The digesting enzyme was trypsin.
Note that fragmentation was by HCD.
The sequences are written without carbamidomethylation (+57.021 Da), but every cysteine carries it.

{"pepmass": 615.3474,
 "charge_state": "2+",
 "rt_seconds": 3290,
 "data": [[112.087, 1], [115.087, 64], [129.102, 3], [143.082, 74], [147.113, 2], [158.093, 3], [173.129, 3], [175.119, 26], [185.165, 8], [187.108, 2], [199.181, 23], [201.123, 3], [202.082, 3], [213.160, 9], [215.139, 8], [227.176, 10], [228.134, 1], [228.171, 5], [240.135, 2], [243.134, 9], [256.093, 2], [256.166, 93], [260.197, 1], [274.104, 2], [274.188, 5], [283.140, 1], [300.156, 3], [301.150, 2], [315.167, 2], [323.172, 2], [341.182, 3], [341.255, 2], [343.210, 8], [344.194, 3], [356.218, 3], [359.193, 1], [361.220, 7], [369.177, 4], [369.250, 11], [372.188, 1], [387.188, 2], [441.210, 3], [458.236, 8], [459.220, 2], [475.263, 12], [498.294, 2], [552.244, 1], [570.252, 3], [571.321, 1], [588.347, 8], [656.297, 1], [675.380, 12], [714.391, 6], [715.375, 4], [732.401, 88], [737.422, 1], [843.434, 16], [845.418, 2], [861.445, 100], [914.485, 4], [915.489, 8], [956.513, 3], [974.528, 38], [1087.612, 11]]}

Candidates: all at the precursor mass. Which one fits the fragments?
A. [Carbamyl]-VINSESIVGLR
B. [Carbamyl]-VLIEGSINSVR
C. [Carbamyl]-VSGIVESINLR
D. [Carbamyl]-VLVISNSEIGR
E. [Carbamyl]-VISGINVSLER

B. Matched b and y ions by option: 5 for A, 15 for B, 4 for C, 5 for D and 6 for E.

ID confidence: 99%
Peak labels:
  112.087 R-NH3 immonium
  115.087 a1
  143.082 b1
  158.093 y1-NH3
  173.129 internal-SI-CO
  175.119 y1
  187.108 internal-SV
  199.181 internal-LI-CO
  201.123 internal-SI
  202.082 internal-NS
  215.139 internal-IE-CO
  227.176 internal-LI
  228.134 internal-IN
  228.171 a2
  243.134 internal-IE
  256.093 internal-EGS-H2O
  256.166 b2
  274.104 internal-EGS
  274.188 y2
  283.140 internal-NSV-H2O
  300.156 internal-IEG
  301.150 internal-NSV
  315.167 internal-SIN
  341.255 a3
  343.210 y3-H2O
  344.194 y3-NH3
  356.218 internal-LIE
  361.220 y3
  369.250 b3
  372.188 internal-GSIN
  387.188 internal-IEGS
  458.236 y4-NH3
  475.263 y4
  498.294 b4
  571.321 y5-NH3
  588.347 y5
  675.380 y6
  714.391 y7-H2O
  715.375 y7-NH3
  732.401 y7
  737.422 b7-H2O
  843.434 y8-H2O
  861.445 y8
  956.513 b9
  974.528 y9
  1087.612 y10